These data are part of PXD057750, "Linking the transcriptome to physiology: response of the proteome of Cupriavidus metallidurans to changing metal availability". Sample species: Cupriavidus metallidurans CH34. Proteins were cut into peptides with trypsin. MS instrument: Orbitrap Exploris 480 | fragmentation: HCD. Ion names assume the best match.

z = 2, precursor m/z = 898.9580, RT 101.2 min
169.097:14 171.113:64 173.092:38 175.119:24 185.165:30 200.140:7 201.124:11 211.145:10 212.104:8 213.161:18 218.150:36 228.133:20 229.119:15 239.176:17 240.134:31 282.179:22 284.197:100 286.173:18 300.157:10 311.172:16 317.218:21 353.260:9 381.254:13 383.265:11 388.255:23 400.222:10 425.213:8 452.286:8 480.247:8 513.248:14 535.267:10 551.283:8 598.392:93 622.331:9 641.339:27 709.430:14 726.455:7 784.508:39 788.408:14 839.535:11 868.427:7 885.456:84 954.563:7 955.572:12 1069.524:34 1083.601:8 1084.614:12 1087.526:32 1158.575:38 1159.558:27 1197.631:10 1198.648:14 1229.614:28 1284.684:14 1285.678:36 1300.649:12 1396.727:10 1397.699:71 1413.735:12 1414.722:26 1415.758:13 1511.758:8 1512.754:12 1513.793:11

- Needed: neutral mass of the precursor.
  1795.901 Da, calculated as (m/z − 1.00728) × 2.

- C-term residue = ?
  P = proline.

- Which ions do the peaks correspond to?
  y6 = 641.339, y7 = 788.408, y8 = 885.456, y9 = 1087.526, y10 = 1158.575, y11 = 1229.614, y12 = 1300.649, y13 = 1397.699, y14 = 1511.758, b2 = 173.092, b3 = 286.173, b4 = 400.222, y8-NH3 = 868.427, y9-H2O = 1069.524, y9-H2O²⁺ = 535.267, b5-NH3 = 480.247, b6-NH3 = 551.283, b7-NH3 = 622.331, int(PAA) = 240.134, int(PAAA) = 311.172, int(PAAAW(ox)) = 513.248, y14 isotope = 1512.754

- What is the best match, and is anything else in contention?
  TALNPAAAW(ox)PFPTGNRP
Estimated confidence: 0.90